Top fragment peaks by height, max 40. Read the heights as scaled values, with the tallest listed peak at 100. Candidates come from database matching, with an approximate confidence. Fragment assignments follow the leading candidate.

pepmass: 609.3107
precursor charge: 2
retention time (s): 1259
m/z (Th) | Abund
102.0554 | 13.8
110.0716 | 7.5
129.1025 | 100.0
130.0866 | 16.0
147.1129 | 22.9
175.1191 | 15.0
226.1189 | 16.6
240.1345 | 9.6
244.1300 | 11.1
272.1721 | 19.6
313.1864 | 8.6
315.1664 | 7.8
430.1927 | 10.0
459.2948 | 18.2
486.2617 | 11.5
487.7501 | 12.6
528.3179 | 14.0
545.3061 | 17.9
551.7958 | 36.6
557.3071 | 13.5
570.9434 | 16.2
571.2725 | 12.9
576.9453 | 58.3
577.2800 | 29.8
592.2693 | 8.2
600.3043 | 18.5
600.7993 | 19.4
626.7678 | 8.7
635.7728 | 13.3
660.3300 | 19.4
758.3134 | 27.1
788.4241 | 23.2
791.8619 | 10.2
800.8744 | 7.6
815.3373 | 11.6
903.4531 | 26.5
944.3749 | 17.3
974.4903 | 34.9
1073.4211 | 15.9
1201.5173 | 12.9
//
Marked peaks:
ion	m/z
y(9)^2+	551.80
y(8)	974.49
y(7)	903.45
y(6)	788.42
y(5)	660.33
precursor-NH3^2+	600.80
precursor-H2O^2+	600.30
y(4)	545.31
b(2)-H2O	226.12
y(1)	175.12
Imm-E	102.06
y(8)^2+	487.75
b(2)	244.13
b(4)	430.19
b(3)	315.17
First choice: DKADKDEQIR
Reliability: 99%
Calculated monoisotopic mass: 1216.6048 Da; Error: +1.7 ppm; Matched intensity: 37%; Backbone bonds with an ion: 7 of 9; Protein match: DNA repair protein RAD50 (RAD50, Q92878); Position in protein: 544-553; Stretches of unproven order: E7-I9

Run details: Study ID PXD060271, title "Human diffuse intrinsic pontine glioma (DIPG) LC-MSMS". This one is from Homo sapiens. Proteins were cut into peptides with trypsin. Tandem mass spectra were obtained on Q Exactive HF by means of HCD fragmentation.